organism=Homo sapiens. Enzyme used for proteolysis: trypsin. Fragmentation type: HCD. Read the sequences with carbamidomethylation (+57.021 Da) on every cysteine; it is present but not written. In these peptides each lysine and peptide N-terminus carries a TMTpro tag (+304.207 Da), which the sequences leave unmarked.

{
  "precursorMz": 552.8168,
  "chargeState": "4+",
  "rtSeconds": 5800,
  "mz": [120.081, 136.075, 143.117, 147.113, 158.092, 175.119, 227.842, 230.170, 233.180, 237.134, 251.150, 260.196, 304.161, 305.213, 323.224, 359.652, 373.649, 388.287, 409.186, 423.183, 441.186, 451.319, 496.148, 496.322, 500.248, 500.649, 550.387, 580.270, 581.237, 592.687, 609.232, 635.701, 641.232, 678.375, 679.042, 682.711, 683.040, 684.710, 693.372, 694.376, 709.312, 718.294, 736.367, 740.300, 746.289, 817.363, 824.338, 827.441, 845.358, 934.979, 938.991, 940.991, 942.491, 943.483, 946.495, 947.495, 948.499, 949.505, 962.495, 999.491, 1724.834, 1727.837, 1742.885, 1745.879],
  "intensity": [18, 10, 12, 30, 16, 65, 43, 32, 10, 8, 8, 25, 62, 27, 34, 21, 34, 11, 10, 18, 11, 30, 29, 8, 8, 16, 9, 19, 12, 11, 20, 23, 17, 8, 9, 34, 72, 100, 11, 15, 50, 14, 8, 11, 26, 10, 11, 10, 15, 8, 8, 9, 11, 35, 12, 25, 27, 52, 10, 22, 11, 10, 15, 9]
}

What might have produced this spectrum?
* KNTKDEFEER | 99%

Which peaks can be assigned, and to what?
120.081 = imm(F) | 158.092 = y1-NH3 | 175.119 = y1 | 304.161 = y2 | 305.213 = intact tag | 500.649 = b5 3+ | 580.270 = y4 | 592.687 = b7 3+ | 635.701 = b8 3+ | 709.312 = y5 | 736.367 = y9 2+ | 824.338 = y6

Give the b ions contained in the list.
b5, b7 and b8.

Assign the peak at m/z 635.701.
m/z 635.701 is assigned as b8 3+, that is, the first 8 residues (KNTKDEFE), charge 3+.

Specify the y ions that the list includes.
y1, y2, y4, y5, y6 and y9.